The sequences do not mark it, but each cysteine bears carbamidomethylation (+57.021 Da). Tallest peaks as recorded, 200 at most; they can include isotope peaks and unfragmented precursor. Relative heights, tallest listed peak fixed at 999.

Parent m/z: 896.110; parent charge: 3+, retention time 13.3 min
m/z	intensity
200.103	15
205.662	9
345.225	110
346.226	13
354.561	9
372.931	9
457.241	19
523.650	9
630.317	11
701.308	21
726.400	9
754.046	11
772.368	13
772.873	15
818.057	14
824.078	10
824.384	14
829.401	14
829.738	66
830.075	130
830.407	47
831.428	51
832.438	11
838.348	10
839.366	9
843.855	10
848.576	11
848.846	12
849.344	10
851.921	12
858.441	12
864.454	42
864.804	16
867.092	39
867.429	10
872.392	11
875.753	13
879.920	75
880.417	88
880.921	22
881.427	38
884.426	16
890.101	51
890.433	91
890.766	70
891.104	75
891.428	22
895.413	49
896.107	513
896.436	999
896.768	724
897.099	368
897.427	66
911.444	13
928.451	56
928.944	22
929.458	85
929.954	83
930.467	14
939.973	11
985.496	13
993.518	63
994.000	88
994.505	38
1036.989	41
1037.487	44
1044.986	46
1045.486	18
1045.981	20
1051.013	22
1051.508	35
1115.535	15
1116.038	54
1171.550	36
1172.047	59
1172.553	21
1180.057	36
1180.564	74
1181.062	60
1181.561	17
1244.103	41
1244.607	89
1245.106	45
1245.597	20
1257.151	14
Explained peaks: y3 (345.225), y8 (831.428), y14^2+ (772.368), y17^2+ (879.920), y18^2+ (929.458), y19^2+ (993.518), y20^2+ (1051.013), y21^2+ (1115.535), y22^2+ (1180.057), y23^2+ (1244.103), y23^3+ (829.738), b2 (200.103), b4 (457.241), b6 (701.308), b7 (829.401), b9 (985.496), b17^2+ (928.451), b22^2+ (1171.550), b8-NH3 (911.444), precursor-H2O^3+ (890.101), precursor-NH3^3+ (890.433), precursor^3+ (896.107), y3 isotope (346.226), y14^2+ isotope (772.873), y23^3+ isotope (830.075), y23^3+ 2nd isotope (830.407), y8 isotope (832.438), y17^2+ isotope (880.417), y17^2+ 2nd isotope (880.921), y17^2+ 3rd isotope (881.427), precursor-NH3^3+ isotope (890.766), precursor-NH3^3+ 2nd isotope (891.104), precursor^3+ isotope (896.436), precursor^3+ 2nd isotope (896.768), precursor^3+ 3rd isotope (897.099), b17^2+ isotope (928.944), y18^2+ isotope (929.954), y20^2+ isotope (1051.508), b22^2+ isotope (1172.047), b22^2+ 2nd isotope (1172.553), y22^2+ isotope (1180.564), y22^2+ 2nd isotope (1181.062), y22^2+ 3rd isotope (1181.561), y23^2+ isotope (1244.607), y23^2+ 2nd isotope (1245.106)
Sequences that fit:
  AQKEEDKVGGTPSREQDAAQTDGLR | 0.90
Elemental formula: C108H180N36O44
Intensity explained: 84%
Protein: Synaptopodin-2 (SYNPO2, Q9UMS6)
Precursor neutral mass: 2685.308 Da

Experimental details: Taxonomy: Homo sapiens. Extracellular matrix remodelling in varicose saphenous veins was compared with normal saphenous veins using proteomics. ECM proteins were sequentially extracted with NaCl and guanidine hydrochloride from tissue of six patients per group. Sample conditions: material: saphenous vein tissue; clinical group: varicose vein; extract: 4 M guanidine hydrochloride extract. Fragmentation mode: HCD.